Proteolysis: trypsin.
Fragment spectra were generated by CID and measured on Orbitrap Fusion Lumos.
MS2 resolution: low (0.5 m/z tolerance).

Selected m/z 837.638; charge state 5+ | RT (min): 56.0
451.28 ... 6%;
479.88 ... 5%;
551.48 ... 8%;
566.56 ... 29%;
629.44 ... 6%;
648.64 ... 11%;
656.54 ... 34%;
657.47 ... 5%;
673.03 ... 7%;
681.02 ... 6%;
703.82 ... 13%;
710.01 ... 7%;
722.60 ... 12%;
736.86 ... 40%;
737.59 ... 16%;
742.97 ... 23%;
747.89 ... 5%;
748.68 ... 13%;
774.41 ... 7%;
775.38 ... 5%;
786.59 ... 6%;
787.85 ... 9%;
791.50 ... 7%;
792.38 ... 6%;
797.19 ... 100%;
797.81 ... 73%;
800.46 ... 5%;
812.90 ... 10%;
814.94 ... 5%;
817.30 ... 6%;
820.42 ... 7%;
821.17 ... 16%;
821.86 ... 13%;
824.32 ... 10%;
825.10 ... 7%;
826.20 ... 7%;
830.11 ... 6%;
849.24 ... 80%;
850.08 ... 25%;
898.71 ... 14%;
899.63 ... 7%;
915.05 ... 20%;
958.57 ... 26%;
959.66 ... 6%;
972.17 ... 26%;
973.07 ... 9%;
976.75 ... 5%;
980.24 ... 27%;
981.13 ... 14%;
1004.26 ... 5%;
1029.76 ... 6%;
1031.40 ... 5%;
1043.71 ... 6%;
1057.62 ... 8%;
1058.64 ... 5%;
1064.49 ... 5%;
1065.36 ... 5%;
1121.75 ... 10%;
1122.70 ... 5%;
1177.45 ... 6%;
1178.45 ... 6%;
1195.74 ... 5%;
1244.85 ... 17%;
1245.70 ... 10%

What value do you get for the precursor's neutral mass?
4183.154 Da [(m/z − 1.00728) × 5].

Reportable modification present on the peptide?
Yes: a TMTpro tag on the N-terminus, oxidation on M11 and a TMTpro tag on K33.

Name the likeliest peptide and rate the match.
(+304.21)-RPHDYQPLPGM(+15.99)SENPSVYVPGVVSTVVPDSAHK(+304.21)
Estimated probability: 98%

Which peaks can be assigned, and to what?
797.19: b18^3
849.24: y14^2
656.54: b8^2
980.24: y16^2
958.57: y6
972.17: b14^2
742.97: b17^3
915.05: b13^2
1244.85: b19^2
898.71: y15^2
722.60: y11^2
1121.75: y19^2
1057.62: y7
451.28: y1
959.66: y6+i
1029.76: y17^2
1058.64: y7+i
800.46: y13^2

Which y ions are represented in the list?
y1, y6, y7, y11, y13, y14, y15, y16, y17 and y19.